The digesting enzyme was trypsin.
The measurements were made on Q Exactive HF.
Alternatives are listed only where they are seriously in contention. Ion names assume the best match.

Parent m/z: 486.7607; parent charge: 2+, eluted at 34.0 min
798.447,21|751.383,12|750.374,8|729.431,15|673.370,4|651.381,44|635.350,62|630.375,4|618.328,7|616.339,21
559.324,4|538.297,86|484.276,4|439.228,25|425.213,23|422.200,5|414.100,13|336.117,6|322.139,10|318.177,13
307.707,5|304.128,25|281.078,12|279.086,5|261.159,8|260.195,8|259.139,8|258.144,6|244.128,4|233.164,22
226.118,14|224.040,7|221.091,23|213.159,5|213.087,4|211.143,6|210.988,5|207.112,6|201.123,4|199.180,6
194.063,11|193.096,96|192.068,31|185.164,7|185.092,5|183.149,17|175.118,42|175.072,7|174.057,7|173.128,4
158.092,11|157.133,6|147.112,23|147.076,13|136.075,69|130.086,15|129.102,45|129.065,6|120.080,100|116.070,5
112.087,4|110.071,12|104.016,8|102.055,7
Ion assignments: 112.087 immonium R-NH3, 120.080 immonium F, 136.075 immonium Y, 147.076 a2, 158.092 y1-NH3, 175.072 b2, 175.118 y1, 185.164 int. IV-CO, 213.159 int. IV, 233.164 int. FI-CO, 259.139 y2-NH3, 261.159 int. FI, 304.128 b3-H2O, 322.139 b3, 422.200 y3-NH3, 439.228 y3, 538.297 y4, 651.381 y5, 798.447 y6
Likeliest peptide: SSFIVYTR 0.99
PTMs: none
Calculated monoisotopic mass: 971.5076 Da
Explained intensity: 46%
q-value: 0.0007
Measured neutral mass: 971.507 Da
Residues whose order the peaks leave open: Y6-T7
Likely also present: GYDPLSYR (2+), giving 221.091 b2, 336.117 b3, 425.213 y3, 635.350 y5, 750.374 y6